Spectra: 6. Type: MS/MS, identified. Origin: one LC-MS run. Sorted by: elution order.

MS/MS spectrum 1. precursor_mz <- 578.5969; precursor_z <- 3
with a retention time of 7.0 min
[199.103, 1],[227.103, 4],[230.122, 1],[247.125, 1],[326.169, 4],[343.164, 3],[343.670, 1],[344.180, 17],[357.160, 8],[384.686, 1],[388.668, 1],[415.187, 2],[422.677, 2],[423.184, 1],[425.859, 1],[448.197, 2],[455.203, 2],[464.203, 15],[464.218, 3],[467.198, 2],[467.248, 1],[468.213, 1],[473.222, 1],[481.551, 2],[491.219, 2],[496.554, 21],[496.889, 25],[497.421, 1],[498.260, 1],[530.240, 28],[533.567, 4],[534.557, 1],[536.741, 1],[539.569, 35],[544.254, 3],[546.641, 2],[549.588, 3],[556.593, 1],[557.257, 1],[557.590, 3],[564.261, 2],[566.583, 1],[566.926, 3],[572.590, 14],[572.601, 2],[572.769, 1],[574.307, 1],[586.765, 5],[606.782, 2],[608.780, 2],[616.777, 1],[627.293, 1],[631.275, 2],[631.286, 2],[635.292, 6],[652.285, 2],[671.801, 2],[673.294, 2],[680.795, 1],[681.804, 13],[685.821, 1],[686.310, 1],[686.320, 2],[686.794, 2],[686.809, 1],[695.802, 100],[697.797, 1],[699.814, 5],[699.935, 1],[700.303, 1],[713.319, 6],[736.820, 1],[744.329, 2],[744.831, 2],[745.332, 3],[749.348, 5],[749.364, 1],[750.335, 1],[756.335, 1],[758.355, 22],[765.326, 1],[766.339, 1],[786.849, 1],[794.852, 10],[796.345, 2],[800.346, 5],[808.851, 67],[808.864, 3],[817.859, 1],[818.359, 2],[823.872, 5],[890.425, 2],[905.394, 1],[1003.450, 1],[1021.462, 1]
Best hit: SMGSRGHMSRSSEPEV
Probability: 0.99
Also possible: none in contention
Formula: C67H112N24O26S2
Precursor error: +3.9 ppm
Share of listed intensity explained: 52%
Stretches of unproven order: G3-S4, R5-H7, S9-R10
Annotation: 695.802 is b13 2+, 808.851 is b15 2+, 758.355 is y14 2+, 344.180 is y3, 572.590 is parent-H2O 3+, 357.160 is b7 2+, 713.319 is b7, 749.348 is y14-H2O 2+, 800.346 is b15-NH3 2+, 823.872 is y15 2+, 227.103 is internal-EP, 326.169 is y3-H2O, 745.332 is b14 2+ 2nd isotope, 544.254 is b10 2+, 744.831 is b14 2+ isotope, 890.425 is y8, 744.329 is b14 2+, 686.794 is b13-H2O 2+, 631.275 is b12 2+, 422.677 is b8 2+, 686.320 is y12 2+, 1021.462 is y9, 1003.450 is y9-H2O, 473.222 is y4, 247.125 is y2

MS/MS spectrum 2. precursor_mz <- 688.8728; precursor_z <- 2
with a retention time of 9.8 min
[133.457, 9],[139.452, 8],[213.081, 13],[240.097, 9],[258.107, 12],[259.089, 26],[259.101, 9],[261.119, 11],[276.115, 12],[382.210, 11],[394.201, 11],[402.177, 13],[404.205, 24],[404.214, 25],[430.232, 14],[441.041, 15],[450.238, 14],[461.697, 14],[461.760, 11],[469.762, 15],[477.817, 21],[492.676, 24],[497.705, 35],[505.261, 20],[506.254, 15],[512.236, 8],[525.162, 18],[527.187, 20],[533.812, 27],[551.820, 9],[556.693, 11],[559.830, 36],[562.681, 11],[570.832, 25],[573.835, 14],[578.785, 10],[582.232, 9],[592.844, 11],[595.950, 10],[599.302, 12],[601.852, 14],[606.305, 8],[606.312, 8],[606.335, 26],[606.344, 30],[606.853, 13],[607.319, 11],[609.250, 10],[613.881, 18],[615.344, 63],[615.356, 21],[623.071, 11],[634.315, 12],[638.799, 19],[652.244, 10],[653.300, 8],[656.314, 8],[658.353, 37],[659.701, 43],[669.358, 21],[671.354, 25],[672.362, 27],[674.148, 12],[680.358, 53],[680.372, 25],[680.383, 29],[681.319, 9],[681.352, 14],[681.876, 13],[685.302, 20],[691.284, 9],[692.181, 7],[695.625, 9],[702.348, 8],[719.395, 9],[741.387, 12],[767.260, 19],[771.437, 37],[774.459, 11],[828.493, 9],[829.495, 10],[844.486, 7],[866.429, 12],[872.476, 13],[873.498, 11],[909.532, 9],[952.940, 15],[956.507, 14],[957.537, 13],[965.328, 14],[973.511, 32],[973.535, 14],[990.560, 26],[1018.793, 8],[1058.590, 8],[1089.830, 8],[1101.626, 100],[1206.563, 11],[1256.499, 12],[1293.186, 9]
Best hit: TRITGEITTKQE
Probability: 0.99
Also possible: none in contention
Formula: C57H101N17O22
Precursor error: +0.2 ppm
Share of listed intensity explained: 28%
Stretches of unproven order: T1-E6
Annotation: 1101.626 is b10, 615.344 is b11 2+, 680.358 is parent-NH3 2+, 658.353 is b6, 771.437 is b7, 606.344 is b11-H2O 2+, 259.089 is y2-NH3, 404.214 is y3, 505.261 is y4, 973.535 is b9, 956.507 is b9-NH3, 872.476 is b8, 276.115 is y2, 258.107 is y2-H2O, 719.395 is y6, 606.312 is y5, 844.486 is a8

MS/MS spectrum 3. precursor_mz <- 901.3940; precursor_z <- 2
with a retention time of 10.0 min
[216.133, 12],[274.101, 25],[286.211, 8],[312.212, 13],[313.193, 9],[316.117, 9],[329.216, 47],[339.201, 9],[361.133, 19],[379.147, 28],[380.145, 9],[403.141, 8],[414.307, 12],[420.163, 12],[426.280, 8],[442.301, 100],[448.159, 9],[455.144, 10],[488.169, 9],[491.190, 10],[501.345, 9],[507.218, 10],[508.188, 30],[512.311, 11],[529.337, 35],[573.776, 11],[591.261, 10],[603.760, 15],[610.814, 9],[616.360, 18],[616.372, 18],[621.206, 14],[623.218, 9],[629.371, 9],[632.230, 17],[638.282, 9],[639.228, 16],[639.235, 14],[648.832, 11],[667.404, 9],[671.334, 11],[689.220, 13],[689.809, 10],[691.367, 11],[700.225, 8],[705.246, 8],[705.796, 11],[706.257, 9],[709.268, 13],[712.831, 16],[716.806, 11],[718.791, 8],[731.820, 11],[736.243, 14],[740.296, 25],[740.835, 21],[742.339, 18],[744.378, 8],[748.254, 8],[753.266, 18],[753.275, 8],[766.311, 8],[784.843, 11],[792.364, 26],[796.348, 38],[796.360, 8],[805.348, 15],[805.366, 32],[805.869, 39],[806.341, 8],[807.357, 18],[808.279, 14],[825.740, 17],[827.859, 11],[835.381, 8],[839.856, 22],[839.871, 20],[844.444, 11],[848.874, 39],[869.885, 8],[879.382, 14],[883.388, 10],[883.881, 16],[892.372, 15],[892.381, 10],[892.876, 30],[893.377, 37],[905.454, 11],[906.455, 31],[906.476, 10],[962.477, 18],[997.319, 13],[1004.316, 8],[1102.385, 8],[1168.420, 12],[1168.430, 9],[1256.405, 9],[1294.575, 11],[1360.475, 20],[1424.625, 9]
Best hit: SKIISSSSDGSNMEGESS
Probability: 0.99
Also possible: none in contention
Formula: C69H116N20O34S
Precursor error: +2.8 ppm
Share of listed intensity explained: 45%
Stretches of unproven order: S1-K2, S7-D9
Annotation: 442.301 is b4, 329.216 is b3, 848.874 is b17 2+, 796.348 is b16-H2O 2+, 893.377 is parent-NH3 2+ isotope, 529.337 is b5, 892.876 is parent-NH3 2+, 508.188 is y5, 379.147 is y4, 274.101 is internal-GES, 740.835 is b15 2+, 839.871 is b17-H2O 2+, 1360.475 is y14, 361.133 is y4-H2O, 616.372 is b6, 962.477 is b10, 639.228 is y6, 805.348 is b16 2+, 621.206 is y6-H2O, 736.243 is y7-NH3, 216.133 is b2, 1168.420 is y12-H2O, 414.307 is a4, 905.454 is b9, 512.311 is b5-NH3, 573.776 is b12-NH3 2+, 731.820 is b15-H2O 2+, 1294.575 is b13, 892.381 is parent-H2O 2+, 1256.405 is y13-NH3, 753.275 is y7

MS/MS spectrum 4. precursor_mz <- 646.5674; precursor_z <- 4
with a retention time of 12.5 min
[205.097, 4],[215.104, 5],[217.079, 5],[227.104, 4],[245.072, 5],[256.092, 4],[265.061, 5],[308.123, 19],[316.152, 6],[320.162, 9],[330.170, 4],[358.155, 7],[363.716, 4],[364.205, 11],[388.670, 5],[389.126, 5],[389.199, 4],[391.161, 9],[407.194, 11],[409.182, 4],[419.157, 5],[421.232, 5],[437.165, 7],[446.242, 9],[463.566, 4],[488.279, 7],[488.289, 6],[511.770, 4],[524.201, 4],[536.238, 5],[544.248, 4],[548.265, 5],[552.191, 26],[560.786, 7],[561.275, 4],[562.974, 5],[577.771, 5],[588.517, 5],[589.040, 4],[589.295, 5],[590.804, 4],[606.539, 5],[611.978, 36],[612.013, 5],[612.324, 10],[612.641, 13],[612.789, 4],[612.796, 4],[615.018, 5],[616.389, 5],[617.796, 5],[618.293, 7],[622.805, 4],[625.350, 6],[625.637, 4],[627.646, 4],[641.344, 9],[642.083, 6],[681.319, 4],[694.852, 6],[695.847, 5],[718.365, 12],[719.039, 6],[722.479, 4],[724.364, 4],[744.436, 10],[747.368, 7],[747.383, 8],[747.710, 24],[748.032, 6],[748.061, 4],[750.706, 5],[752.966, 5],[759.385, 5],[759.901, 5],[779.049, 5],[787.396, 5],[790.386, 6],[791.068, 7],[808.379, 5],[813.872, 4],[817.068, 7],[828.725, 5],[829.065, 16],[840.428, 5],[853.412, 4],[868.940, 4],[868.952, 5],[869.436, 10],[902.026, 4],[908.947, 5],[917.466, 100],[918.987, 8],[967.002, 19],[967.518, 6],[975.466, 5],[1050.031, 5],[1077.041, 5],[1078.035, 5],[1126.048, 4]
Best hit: VDESGYVPGYKHAGTYDQKVQGGK
Probability: 0.99
Also possible: none in contention
Formula: C114H171N31O38
Precursor error: +0.1 ppm
Share of listed intensity explained: 45%
Stretches of unproven order: G5-Y6, Y10-K11, H12-A13, G14-T15, Y16-D17, V20-K24
Annotation: 917.466 is y17 2+, 611.978 is y17 3+, 967.002 is y18 2+, 308.123 is internal-SGY, 718.365 is y20 3+, 407.194 is internal-SGYV, 364.205 is y7-NH3 2+, 744.436 is y7, 446.242 is internal-PGYK, 320.162 is internal-GYV, 618.293 is y12-NH3 2+ isotope, 488.279 is y5, 437.165 is internal-ESGY, 560.786 is y21 4+, 747.368 is y21 3+, 790.386 is y22 3+, 316.152 is a3, 694.852 is y13 2+, 617.796 is y12-NH3 2+, 616.389 is y6, 421.232 is y8-H2O 2+, 840.428 is y15 2+, 908.947 is y17-NH3 2+, 828.725 is y23 3+, 1077.041 is y20 2+, 215.104 is b2, 511.770 is y9 2+, 463.566 is y13 3+, 868.940 is y16 2+, 590.804 is y11 2+

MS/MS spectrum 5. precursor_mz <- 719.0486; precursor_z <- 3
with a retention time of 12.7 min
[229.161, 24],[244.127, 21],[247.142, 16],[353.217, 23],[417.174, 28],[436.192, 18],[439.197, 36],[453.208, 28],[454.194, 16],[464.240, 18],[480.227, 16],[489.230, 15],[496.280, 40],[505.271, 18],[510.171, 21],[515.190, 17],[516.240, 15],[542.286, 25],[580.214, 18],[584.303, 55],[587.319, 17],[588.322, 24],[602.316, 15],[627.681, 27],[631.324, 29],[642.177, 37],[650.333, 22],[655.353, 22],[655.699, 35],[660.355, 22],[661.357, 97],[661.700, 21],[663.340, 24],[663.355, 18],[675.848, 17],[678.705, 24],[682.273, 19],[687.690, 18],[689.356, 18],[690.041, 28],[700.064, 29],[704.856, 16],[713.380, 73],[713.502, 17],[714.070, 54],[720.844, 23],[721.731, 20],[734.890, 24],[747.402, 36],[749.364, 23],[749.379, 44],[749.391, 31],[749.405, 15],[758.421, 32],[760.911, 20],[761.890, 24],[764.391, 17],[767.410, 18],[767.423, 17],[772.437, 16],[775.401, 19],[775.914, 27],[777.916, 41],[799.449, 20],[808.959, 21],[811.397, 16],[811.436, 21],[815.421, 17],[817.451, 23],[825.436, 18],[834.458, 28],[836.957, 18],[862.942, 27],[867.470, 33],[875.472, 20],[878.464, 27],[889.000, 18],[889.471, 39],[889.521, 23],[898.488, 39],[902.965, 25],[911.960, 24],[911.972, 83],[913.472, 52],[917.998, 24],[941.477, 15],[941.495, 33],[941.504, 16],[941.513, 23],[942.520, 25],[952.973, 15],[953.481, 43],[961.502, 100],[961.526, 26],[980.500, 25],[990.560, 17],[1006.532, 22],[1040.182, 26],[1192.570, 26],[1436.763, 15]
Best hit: SSVSQIKSYGQLKSGGSQVKS
Probability: 0.99
Also possible: none in contention
Formula: C91H155N27O33
Precursor error: -1.9 ppm
Share of listed intensity explained: 24%
Stretches of unproven order: S2-V3, S4-Q5, K7-S8, G10-Q11, L12-K13, G16-Q18, K20-S21
Annotation: 961.502 is b19 2+, 911.972 is b18 2+, 584.303 is b6-H2O, 749.379 is y8, 889.471 is y17-NH3 2+, 747.402 is b14 2+, 631.324 is b12-NH3 2+, 690.041 is y20 3+, 775.914 is b15 2+, 902.965 is b18-H2O 2+, 980.500 is b9, 588.322 is y12 2+, 817.451 is b8, 587.319 is y6-H2O, 990.560 is y10, 704.856 is y14-NH3 2+, 941.504 is y18 2+, 489.230 is b5, 602.316 is b6

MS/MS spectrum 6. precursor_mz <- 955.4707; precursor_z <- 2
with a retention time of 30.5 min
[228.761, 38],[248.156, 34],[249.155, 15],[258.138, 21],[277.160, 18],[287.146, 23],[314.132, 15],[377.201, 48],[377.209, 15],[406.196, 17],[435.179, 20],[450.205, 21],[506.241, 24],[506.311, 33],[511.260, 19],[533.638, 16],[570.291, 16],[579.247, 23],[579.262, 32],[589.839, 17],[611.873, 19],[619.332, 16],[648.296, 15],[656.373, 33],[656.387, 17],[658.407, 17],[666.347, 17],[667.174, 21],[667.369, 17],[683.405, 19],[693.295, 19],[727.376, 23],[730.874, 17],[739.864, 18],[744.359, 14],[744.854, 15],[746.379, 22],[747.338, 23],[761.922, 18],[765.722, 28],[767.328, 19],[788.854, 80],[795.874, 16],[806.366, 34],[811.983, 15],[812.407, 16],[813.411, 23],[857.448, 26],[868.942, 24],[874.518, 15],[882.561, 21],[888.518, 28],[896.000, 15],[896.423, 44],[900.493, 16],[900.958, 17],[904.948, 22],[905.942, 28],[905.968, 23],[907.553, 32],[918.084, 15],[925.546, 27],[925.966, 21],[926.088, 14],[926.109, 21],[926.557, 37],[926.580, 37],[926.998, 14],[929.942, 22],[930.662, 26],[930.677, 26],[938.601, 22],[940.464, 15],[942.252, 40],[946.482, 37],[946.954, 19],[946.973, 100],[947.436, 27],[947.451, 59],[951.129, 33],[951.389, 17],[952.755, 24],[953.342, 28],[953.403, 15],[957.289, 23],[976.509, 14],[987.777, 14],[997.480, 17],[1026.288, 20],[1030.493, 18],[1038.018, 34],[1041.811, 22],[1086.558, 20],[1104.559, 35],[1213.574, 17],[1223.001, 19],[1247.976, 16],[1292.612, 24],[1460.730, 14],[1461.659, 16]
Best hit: [Acetyl]-MIYENLQNSRIEEKT
Probability: 0.99
Also possible: none in contention
Formula: C81H132N22O29S
Precursor error: +0.9 ppm
Share of listed intensity explained: 19%
Stretches of unproven order: N8-R10, K14-T15
Annotation: 377.201 is y3, 946.482 is parent-H2O 2+, 1104.559 is y9, 806.366 is b6, 248.156 is y2, 506.241 is y4, 868.942 is y14 2+, 287.146 is b2, 579.247 is b4, 450.205 is b3, 1086.558 is y9-H2O, 693.295 is b5, 946.954 is parent-NH3 2+, 666.347 is y11 2+, 730.874 is y12 2+, 619.332 is y5, 812.407 is y13 2+, 1460.730 is y12, 976.509 is y8

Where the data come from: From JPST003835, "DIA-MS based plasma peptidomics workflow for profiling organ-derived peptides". Origin (species): Mus musculus. Sample conditions: material: muscle; extract: endogenous peptide extract. A protease was not used on the sample before the peptides were measured. Run on timsTOF HT.